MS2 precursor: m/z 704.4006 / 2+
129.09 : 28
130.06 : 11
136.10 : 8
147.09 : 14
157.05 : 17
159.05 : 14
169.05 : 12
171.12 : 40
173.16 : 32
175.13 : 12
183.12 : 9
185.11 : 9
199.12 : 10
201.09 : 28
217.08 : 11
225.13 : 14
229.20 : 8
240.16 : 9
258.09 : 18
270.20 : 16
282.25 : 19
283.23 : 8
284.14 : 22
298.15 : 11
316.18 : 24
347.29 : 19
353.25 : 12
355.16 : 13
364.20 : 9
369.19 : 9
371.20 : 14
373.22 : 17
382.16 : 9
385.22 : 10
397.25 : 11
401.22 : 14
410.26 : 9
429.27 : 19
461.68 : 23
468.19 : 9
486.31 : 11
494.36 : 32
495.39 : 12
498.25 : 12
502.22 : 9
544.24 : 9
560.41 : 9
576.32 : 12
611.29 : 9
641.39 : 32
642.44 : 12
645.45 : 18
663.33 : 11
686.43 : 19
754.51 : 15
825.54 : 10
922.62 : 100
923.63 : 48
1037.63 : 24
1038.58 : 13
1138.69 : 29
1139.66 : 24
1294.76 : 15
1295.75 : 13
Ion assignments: y1 +K (147.09), y3 +SI (347.29), y4 +F (494.36), y5 +F (641.39), y6 +L (754.51), y7 +A (825.54), y8 +P (922.62), y9 +D (1037.63), y10 +T (1138.69), y12 +GV (1294.76), b2 +IG (171.12), b3 +V (270.20), b4 +T (371.20), b5 +D (486.31), y1-H2O (129.09), b4-H2O (353.25), y4 isotope (495.39), y5 isotope (642.44), y8 isotope (923.63), y9 isotope (1038.58), y10 isotope (1139.66), y12 isotope (1295.75)
Candidate: IGVTDPALFFSIK, very high
Theoretical neutral mass: 1406.7810 Da | Mass error: +4.0 ppm | Explained intensity: 48% | Bond coverage: 11 of 12 | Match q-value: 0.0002 | Taxon: Trypanosoma brucei | Measured neutral mass: 1406.787 Da

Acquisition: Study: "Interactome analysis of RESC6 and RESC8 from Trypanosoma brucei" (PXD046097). The sample was obtained from Trypanosoma brucei. Sample conditions: strain: procyclic form 29-13; material: mitochondrial extract; extract: streptavidin pulldown of biotinylated proteins; genotype: RESC8-TurboID, RESC14 RNAi. Protease used: trypsin. MS/MS on Orbitrap Fusion Lumos, fragmentation by HCD. Low-resolution MS/MS; allow 0.5 m/z on fragment masses.